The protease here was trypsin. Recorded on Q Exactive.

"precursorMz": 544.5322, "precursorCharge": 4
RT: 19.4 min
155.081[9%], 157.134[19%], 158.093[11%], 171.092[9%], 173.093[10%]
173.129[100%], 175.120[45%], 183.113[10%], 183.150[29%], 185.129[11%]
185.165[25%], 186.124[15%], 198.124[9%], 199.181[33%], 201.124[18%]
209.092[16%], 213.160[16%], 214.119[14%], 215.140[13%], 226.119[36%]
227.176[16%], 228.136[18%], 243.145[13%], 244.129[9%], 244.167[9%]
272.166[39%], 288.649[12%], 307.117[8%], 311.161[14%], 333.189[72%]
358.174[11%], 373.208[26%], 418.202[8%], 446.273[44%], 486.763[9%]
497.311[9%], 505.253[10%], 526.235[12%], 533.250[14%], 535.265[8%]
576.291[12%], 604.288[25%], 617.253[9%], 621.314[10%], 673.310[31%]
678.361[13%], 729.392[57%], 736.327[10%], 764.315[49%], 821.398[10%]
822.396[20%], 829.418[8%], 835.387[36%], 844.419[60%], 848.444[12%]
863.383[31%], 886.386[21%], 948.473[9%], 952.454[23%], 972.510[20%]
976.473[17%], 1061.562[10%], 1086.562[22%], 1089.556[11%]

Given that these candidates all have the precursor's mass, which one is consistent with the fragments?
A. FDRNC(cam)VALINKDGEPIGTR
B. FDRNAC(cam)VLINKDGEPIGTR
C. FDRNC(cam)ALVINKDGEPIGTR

FDRNAC(cam)VLINKDGEPIGTR, candidate B. Matched b and y ion counts: 13 for A, 15 for B and 13 for C.

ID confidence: near certain
Ion assignments: 333.189 = y3, 844.419 = y8, 729.392 = y7, 764.315 = b6, 175.120 = y1, 446.273 = y4, 272.166 = y5++, 835.387 = a7, 199.181 = internal-LI-CO, 863.383 = b7, 604.288 = b5, 185.165 = internal-VL-CO, 1086.562 = y10, 972.510 = y9, 228.136 = internal-IN, 976.473 = b8, 213.160 = internal-VL, 227.176 = internal-LI, 533.250 = b4, 243.145 = internal-NK, 576.291 = a5, 158.093 = y1-NH3, 358.174 = internal-NKD, 1089.556 = b9, 736.327 = a6, 1061.562 = a9, 505.253 = a4, 244.129 = internal-KD, 486.763 = y9++, 948.473 = a8, 535.265 = y10-NH3++